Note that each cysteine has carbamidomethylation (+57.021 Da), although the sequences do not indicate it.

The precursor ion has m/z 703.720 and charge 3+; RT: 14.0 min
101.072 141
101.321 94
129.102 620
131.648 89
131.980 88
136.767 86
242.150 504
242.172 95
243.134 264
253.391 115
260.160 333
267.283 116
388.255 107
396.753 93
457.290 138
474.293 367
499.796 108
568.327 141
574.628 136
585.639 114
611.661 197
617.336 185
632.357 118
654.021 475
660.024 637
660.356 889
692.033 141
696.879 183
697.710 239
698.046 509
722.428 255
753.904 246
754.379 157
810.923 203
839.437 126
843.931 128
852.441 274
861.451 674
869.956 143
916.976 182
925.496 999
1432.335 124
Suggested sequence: ATRKPPAPKSTQENNTKQL, probability 99%
Modified residues: none | Explained intensity: 54% | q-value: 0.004 | Protein: Nucleolysin TIAR (TIAL1, Q01085) | Protein positions: 173-191 | Organism: Homo sapiens | Measured neutral mass: 2108.138 Da | Order not shown by the fragments: A1-K4, P5-A7, P8-K9, S10-T11, Q18-L19
Peak assignments: 925.496 is b17 2+ | 861.451 is b16 2+ | 698.046 is precursor-NH3 3+ | 242.150 is y2-H2O | 474.293 is b9 2+ | 260.160 is y2 | 852.441 is b16-H2O 2+ | 243.134 is y2-NH3 | 722.428 is b7 | 753.904 is b14 2+ | 697.710 is precursor-H2O 3+ | 810.923 is b15 2+ | 696.879 is b13 2+ | 916.976 is b17-NH3 2+ | 568.327 is b11 2+ | 101.072 is imm. Q | 457.290 is b4 | 632.357 is b12 2+ | 388.255 is y3

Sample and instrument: This sample is of Homo sapiens origin. Experimental condition: material: prefrontal cortex, sarkosyl-insoluble filament extract; clinical group: FTLD-TDP type C; extract: sarkosyl-insoluble, chymotrypsin digest; fraction: 2. Protease for the digest: chymotrypsin. The instrument in this experiment was Q Exactive Plus; ions were fragmented by HCD.